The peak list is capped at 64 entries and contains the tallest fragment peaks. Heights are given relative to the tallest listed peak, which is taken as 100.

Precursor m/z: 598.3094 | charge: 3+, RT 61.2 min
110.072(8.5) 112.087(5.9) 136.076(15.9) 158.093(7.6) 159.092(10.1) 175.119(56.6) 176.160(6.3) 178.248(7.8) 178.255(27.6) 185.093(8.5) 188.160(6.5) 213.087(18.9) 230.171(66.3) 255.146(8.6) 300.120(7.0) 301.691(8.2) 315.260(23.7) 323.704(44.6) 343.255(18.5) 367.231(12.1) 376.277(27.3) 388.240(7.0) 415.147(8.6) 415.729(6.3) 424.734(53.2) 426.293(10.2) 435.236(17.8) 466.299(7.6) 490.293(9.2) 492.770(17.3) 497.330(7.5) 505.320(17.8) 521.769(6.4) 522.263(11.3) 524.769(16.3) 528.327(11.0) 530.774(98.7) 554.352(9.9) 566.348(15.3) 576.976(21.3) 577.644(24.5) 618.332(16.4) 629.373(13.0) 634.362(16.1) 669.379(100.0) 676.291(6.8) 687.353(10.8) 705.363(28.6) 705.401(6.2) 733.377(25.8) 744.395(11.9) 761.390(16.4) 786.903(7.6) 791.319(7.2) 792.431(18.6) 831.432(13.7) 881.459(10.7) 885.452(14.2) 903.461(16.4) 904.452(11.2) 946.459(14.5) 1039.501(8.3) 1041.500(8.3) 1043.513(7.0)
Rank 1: (tmt)-LM(ox)AGDPDSDTTLRR
Reliability: high
Mods: a TMT 6/10/11-plex tag on the N-terminus and oxidation on M2 | Chemical formula: C70[13C]4H126N21[15N]O27S | Theoretical neutral mass: 1791.8988 Da | Bonds covered: 6 of 13 | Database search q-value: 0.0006 | Source protein: Tryptophan synthase alpha chain (trpA, B8FVH7) | Location: 29-42
Peak identities: [(112.087, "imm(R-NH3)"), (158.093, "y_1-NH3"), (175.119, "y_1"), (230.171, "cleaved tag"), (300.120, "internal PDS"), (315.260, "a_1"), (323.704, "y_5^2"), (343.255, "b_1"), (415.147, "internal DPDS"), (415.729, "y_7-H2O^2"), (424.734, "y_7^2"), (426.293, "y_3-H2O"), (490.293, "b_2"), (497.330, "b_3-CH4SO"), (521.769, "y_9-H2O^2"), (522.263, "y_9-NH3^2"), (528.327, "y_4-NH3"), (530.774, "y_9^2"), (554.352, "b_4-CH4SO"), (576.976, "parent-CH4SO^3"), (629.373, "y_5-NH3"), (669.379, "b_5-CH4SO"), (733.377, "b_5"), (744.395, "y_6-NH3"), (831.432, "y_7-NH3"), (881.459, "b_7-CH4SO"), (946.459, "y_8-NH3"), (1043.513, "y_9-NH3")]

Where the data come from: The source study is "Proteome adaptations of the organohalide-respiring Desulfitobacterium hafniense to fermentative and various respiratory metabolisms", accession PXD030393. Species of origin: Desulfitobacterium hafniense DCB-2. Recorded for this sample: strain: DCB-2; material: cells; extract: OFF-Gel peptide fraction; fraction: 01. Peptides were generated by digestion with trypsin. Fragmentation was carried out by HCD, with Orbitrap Fusion Lumos as the instrument.